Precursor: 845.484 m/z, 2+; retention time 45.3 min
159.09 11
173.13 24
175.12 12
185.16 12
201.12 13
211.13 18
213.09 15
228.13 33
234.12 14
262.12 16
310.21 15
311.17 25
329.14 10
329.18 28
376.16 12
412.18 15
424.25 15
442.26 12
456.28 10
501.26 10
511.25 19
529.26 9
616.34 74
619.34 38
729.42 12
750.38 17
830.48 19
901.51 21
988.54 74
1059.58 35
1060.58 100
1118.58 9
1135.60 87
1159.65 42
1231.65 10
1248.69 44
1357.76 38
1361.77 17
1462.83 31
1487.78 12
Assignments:
- 616.34: y5
- 729.42: y6 +L
- 830.48: y7 +T
- 901.51: y8 +A
- 988.54: y9 +S
- 1135.60: y10 +F
- 1248.69: y11 +L
- 1361.77: y12 +L
- 1462.83: y13 +T
- 228.13: b2 +VQ
- 329.18: b3 +T
- 442.26: b4 +L
- 1118.58: y10-NH3
- 1231.65: y11-NH3
- 311.17: b3-H2O
- 424.25: b4-H2O
- 456.28: int. QTLL
- 159.09: imm(W)
Possible peptides:
- VQTLLFSATLPSWVK: 0.99
Modified residues: none; Molecular formula: C81H128N18O21; Share of listed intensity explained: 52%; Backbone bonds with an ion: 9 of 14; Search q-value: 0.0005; Residues the ladder does not order: V1-Q2, P11-K15

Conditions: The origin of the sample is Arabidopsis thaliana. GSrhino tag affinity purification on IgG magnetic beads from total protein extracts (some with DSP cross-linking or digitonin, or TAP), on-bead or in-solution Trypsin/Lys-C digestion, label-free LC-MS/MS on LTQ Orbitrap Velos or Q Exactive. For digestion, trypsin was used.